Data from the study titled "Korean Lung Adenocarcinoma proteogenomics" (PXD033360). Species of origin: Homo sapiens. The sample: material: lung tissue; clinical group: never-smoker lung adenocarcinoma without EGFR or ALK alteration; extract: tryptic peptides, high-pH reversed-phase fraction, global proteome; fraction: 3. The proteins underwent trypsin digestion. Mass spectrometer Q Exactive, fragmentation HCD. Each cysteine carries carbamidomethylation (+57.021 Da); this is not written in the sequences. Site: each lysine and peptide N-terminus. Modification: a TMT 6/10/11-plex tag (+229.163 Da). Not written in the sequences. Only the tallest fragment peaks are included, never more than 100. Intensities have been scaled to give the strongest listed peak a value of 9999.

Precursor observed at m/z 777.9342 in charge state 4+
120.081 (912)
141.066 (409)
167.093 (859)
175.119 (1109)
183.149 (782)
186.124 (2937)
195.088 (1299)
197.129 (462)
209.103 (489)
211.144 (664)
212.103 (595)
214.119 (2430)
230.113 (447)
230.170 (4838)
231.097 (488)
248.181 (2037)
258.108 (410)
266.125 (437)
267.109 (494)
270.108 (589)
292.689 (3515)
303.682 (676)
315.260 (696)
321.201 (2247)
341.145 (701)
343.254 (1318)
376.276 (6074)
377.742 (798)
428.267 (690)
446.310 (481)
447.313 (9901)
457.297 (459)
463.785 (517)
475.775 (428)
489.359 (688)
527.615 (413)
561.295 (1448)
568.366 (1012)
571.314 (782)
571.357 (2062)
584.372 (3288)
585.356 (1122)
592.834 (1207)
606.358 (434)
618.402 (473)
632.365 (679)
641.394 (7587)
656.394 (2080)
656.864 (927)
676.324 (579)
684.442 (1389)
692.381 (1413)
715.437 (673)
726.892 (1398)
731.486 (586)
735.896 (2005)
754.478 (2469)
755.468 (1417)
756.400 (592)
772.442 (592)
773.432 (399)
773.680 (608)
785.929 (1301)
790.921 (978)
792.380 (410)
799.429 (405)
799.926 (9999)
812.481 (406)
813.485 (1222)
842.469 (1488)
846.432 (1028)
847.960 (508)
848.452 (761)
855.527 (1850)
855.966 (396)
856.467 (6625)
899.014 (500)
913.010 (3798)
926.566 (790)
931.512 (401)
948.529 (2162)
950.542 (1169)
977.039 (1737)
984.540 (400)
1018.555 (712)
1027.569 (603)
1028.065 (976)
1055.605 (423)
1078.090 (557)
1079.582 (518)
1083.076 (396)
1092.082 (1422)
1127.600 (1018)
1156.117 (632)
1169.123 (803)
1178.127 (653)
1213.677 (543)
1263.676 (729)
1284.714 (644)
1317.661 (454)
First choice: LGGQAVGTRDQASQLLAGTEATLGHAK (confidence 0.99)
Elemental formula: C127[13C]8H228N38[15N]2O43
Monoisotopic mass: 3107.7093 Da
Matched intensity: 71%
Organism: Homo sapiens
Peaks accounted for: 167.093 is internal-GH-CO; 195.088 is internal-GH; 209.103 is internal-HA; 212.103 is internal-AGT-H2O; 230.113 is internal-AGT; 230.170 is cleaved tag; 231.097 is internal-TE; 266.125 is internal-GHA; 292.689 is y(3)++; 315.260 is a(1); 321.201 is y(4)++; 343.254 is b(1); 376.276 is y(1); 377.742 is y(5)++; 428.267 is y(6)++; 447.313 is y(2); 457.297 is b(3); 463.785 is y(7)++; 584.372 is y(3); 585.356 is b(4); 592.834 is b(10)++; 641.394 is y(4); 656.394 is b(5); 656.864 is b(11)++; 692.381 is b(12)++; 726.892 is b(13)-H2O++; 735.896 is b(13)++; 754.478 is y(5); 755.468 is b(6); 773.432 is precursor-H2O++++; 773.680 is precursor-NH3++++; 790.921 is b(14)-H2O++; 799.926 is b(14)++; 812.481 is b(7); 847.960 is b(15)-NH3++; 855.527 is y(6); 856.467 is b(15)++; 899.014 is y(16)++; 913.010 is b(16)++; 926.566 is y(7); 948.529 is b(17)++; 977.039 is b(18)++; 1018.555 is b(19)-H2O++; 1027.569 is b(19)++; 1028.065 is b(19)++ isotope; 1055.605 is y(8); 1083.076 is b(20)-H2O++; 1092.082 is b(20)++; 1127.600 is b(21)++; 1169.123 is b(22)-H2O++; 1178.127 is b(22)++; 1213.677 is y(10); 1284.714 is y(11)